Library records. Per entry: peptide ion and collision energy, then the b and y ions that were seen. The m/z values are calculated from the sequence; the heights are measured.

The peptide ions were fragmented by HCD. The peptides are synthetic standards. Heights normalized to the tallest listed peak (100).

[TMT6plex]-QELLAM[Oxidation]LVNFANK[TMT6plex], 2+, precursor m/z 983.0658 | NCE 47
358.229 45 b1
376.276 21 y1
487.271 100 b2
490.319 17 y2
561.356 12 y3
600.355 65 b3
708.424 7 y4
713.440 43 b4
784.477 33 b5
822.467 7 y5
921.536 3 y6
931.512 3 b6
1034.620 1 y7

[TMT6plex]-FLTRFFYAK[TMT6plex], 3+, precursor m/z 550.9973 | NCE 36
305.692 5 y3^2+
374.239 51 b4^2+
376.276 55 y1
377.239 23 b1
379.226 1 y4^2+
447.313 100 y2
447.774 7 b5^2+
490.323 34 b2
521.308 9 b6^2+
530.811 5 y6^2+
581.335 9 y7^2+
591.370 15 b3
602.839 10 b7^2+
610.376 79 y3
637.877 23 y8^2+
757.445 30 y4
904.513 25 y5
1041.608 2 b6
1204.672 1 b7
1275.709 3 b8

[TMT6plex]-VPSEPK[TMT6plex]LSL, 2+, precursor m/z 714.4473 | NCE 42
219.134 1 y2
329.239 100 b1
426.291 2 b2
513.323 3 b3
548.842 5 b6^2+
605.384 2 b7^2+
642.366 10 b4
689.476 4 y4
786.529 39 y5
915.571 4 y6
1002.603 4 y7
1099.656 23 y8

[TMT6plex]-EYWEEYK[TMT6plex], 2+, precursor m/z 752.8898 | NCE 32
359.213 100 b1
376.276 47 y1
522.276 62 b2
539.339 61 y2
668.382 42 y3
708.355 31 b3
797.424 43 y4
837.398 38 b4
966.441 40 b5
983.504 36 y5
1129.504 15 b6
1146.567 39 y6

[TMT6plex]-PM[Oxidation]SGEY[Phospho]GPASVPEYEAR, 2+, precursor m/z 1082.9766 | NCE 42
175.119 81 y1
246.156 100 y2
327.223 6 b1
375.199 13 y3
474.258 7 b2
538.262 54 y4
561.290 4 b3
618.312 4 b4
667.305 4 y5
764.357 79 y6
863.426 16 y7
950.458 11 y8
990.384 3 b6
1021.495 4 y9
1047.406 9 b7
1118.548 14 y10
1175.569 12 y11
1604.663 6 y14

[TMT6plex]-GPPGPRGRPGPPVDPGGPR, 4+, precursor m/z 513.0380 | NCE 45
175.119 7 y1
242.137 3 y5^2+
272.172 2 y2
287.192 35 b1
329.193 2 y3
384.244 9 b2
386.215 8 y4
386.895 2 b10^3+
396.240 2 b6^2+
419.246 3 b11^3+
451.596 2 b12^3+
481.297 1 b3
483.267 100 y5
484.619 1 b13^3+
522.962 20 b14^3+
538.319 10 b4
574.320 1 b16^3+
593.327 2 b17^3+
598.294 2 y6
635.371 1 b5
697.363 2 y7
783.939 1 b14^2+
794.416 4 y8
891.468 1 y9
1045.542 2 y11

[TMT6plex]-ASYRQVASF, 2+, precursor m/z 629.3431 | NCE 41
166.086 68 y1
253.118 49 y2
301.207 51 b1
354.206 90 b4^2+
388.239 83 b2
418.235 39 b5^2+
467.769 24 b6^2+
503.288 20 b7^2+
546.804 27 b8^2+
551.303 100 b3
707.404 80 b4
835.462 12 b5
870.447 12 y7
957.479 51 y8

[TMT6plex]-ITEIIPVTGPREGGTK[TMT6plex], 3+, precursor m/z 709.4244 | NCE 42
343.254 46 b1
376.276 42 y1
444.302 22 b2
477.323 4 y2
534.345 8 y3
566.320 5 y9^2+
573.345 100 b3
591.366 18 y4
664.380 8 y11^2+
686.429 54 b4
720.409 14 y5
799.513 18 b5
973.563 3 y7
1030.584 4 y8
1131.632 4 y9
1327.753 21 y11
1440.837 3 y12

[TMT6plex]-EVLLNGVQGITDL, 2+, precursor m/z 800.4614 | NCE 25
132.102 4 y1
247.129 9 y2
348.177 35 y3
458.281 9 b2
518.282 9 y5
571.365 18 b3
646.341 21 y6
684.449 30 b4
798.492 23 b5
855.514 39 b6
954.582 100 b7
1082.641 51 b8
1139.662 51 b9
1252.746 42 b10

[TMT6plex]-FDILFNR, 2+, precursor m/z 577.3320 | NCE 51
175.119 28 y1
289.162 4 y2
377.239 9 b1
436.230 3 y3
492.266 100 b2
549.314 2 y4
605.350 15 b3
662.398 7 y5
718.434 3 b4

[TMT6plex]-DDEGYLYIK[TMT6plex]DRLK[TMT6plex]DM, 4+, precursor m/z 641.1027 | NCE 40
345.197 34 b1
446.268 59 y5^2+
460.224 83 b2
503.781 10 y6^2+
547.325 10 y9^3+
585.020 7 y10^3+
589.267 28 b3
609.661 7 b11^3+
622.343 17 y3
646.288 100 b4
658.381 10 y12^3+
682.410 10 y7^2+
701.396 28 y13^3+
735.427 24 y4
738.952 14 y8^2+
739.738 14 y14^3+
778.424 28 b9^2+
809.352 86 b5
820.484 24 y9^2+
835.938 41 b10^2+
877.026 10 y10^2+
922.436 31 b6
1085.499 14 b7

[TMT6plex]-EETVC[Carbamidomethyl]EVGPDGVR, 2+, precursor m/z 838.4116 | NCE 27
175.119 14 y1
331.209 100 y3
359.213 13 b1
488.255 12 b2
543.289 2 y5
589.303 6 b3
600.310 7 y6
688.371 9 b4
699.378 10 y7
828.421 2 y8
848.402 4 b5
977.445 10 b6
988.452 3 y9
1076.513 8 b7
1133.535 4 b8
1188.568 4 y11
1317.610 2 y12
1345.614 12 b10
1501.704 1 b12

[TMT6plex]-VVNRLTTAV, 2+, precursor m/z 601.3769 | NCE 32
118.086 9 y1
189.123 30 y2
290.171 11 y3
329.239 62 b1
349.729 49 b4^2+
391.219 4 y4
406.271 13 b5^2+
428.307 17 b2
456.795 21 b6^2+
507.319 49 b7^2+
542.350 13 b3
542.837 100 b8^2+
660.404 4 y6
774.447 11 y7
873.515 36 y8
912.583 2 b6
1013.630 2 b7

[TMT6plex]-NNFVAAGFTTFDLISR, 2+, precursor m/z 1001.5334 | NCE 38
175.119 31 y1
262.151 10 y2
344.213 37 b1
375.235 5 y3
458.256 58 b2
488.319 100 y4
603.346 8 y5
605.324 71 b3
704.393 48 b4
750.414 4 y6
775.430 37 b5
846.467 27 b6
851.462 5 y7
903.489 21 b7
952.510 5 y8
1050.557 12 b8
1099.578 4 y9
1151.605 4 b9
1156.600 9 y10
1227.637 12 y11
1298.674 18 y12
1397.742 7 y13
1514.748 4 b12